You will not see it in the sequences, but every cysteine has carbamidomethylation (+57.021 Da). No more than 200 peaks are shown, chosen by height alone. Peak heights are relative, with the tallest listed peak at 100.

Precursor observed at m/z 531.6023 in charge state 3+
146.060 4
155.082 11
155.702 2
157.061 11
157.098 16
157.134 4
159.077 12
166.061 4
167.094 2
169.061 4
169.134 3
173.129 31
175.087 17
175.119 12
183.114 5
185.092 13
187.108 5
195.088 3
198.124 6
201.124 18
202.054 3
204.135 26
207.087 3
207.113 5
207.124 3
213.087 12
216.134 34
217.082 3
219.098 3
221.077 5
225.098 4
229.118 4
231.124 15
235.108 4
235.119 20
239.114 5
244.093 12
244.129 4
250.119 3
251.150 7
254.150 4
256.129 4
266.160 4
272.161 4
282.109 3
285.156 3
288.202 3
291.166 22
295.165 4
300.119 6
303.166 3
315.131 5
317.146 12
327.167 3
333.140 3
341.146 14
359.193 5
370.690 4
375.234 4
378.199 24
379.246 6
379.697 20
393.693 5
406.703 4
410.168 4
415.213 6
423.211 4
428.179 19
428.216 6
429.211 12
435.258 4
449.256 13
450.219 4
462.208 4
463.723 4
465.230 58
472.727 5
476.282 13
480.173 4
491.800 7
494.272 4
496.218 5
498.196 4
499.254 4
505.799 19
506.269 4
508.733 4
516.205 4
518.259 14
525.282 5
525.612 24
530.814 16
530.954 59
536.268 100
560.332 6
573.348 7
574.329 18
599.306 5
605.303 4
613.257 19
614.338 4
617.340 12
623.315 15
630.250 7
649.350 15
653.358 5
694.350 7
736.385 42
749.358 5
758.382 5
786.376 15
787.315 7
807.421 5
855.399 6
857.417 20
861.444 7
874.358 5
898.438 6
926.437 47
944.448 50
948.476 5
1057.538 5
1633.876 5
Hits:
1) KHLDEYASIASSSKG [0.99]
Modifications: none
Error: +0.5 ppm
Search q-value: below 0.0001
Protein: Lysophosphatidylcholine acyltransferase 2 (Lpcat2, Q8BYI6)
Residues: 362-376
Observed mass: 1591.785 Da
Order not shown by the fragments: K1-H2, K14-G15
Fragment assignments: int(AS) (159.08) | int(SI-CO) (173.13) | int(SI-H2O) (183.11) | y_2-NH3+ (187.11) | int(SK-H2O) (198.12) | int(SI) (201.12) | y_2+ (204.14) | int(YA-CO) (207.11) | int(SK) (216.13) | int(LD) (229.12) | int(YA) (235.11) | int(HL) (251.15) | int(ASI-H2O) (254.15) | b_2+ (266.16) | int(ASI) (272.16) | int(SSK-H2O) (285.16) | y_3+ (291.17) | int(SSK) (303.17) | int(ASSS) (333.14) | int(SIAS) (359.19) | y_4+ (378.20) | b_3+ (379.25) | b_6++ (393.69) | b_7++ (429.21) | b_8-H2O++ (463.72) | y_5+ (465.23) | b_8++ (472.73) | b_4+ (494.27) | y_6-H2O+ (518.26) | y_6+ (536.27) | b_5-H2O+ (605.30) | b_5+ (623.32) | y_7+ (649.35) | y_8+ (736.39) | a_6+ (758.38) | b_6+ (786.38) | y_9+ (807.42) | b_7+ (857.42) | b_8-H2O+ (926.44) | b_8+ (944.45) | b_9+ (1057.54)

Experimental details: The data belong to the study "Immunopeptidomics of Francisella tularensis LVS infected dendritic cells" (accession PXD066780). These peptides were analyzed without prior protease digestion. Acquisition instrument: Q Exactive.